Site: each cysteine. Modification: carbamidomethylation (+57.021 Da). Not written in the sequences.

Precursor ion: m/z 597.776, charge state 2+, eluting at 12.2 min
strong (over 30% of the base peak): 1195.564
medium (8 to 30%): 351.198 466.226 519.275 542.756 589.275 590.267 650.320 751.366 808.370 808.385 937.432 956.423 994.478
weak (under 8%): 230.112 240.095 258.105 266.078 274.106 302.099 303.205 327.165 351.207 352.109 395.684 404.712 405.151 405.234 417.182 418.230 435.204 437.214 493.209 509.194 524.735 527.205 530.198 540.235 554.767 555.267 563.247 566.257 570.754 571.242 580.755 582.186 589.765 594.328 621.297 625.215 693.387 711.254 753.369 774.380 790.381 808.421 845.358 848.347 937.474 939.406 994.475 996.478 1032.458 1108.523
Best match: EQEGTMTDGVK
Assignment confidence: fairly high
Modified residues: none
Formula: C47H79N13O21S
Share of listed intensity explained: 30%
Bonds covered: 7 of 10
Ion assignments: {"230.112": "a(2)+", "240.095": "b(2)-H2O+", "258.105": "b(2)+", "274.106": "int. TDG", "303.205": "y(3)+", "418.230": "y(4)+", "519.275": "y(5)+", "524.735": "y(10)-NH3++", "527.205": "b(5)-H2O+", "650.320": "y(6)+", "751.366": "y(7)+", "790.381": "y(8)-H2O+", "808.385": "y(8)+", "937.432": "y(9)+"}
Another precursor seems to contribute: SNGEDVKDGFK, charge 2, m/z 598.28; its peaks: y(5)+ 594.328, y(7)+ 808.421, y(9)+ 994.478, y(10)+ 1108.523

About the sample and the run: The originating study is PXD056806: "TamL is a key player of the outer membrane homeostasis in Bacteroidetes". Sample source (organism): Flavobacterium johnsoniae. Digestion protease: trypsin. Acquisition was done on timsTOF Pro.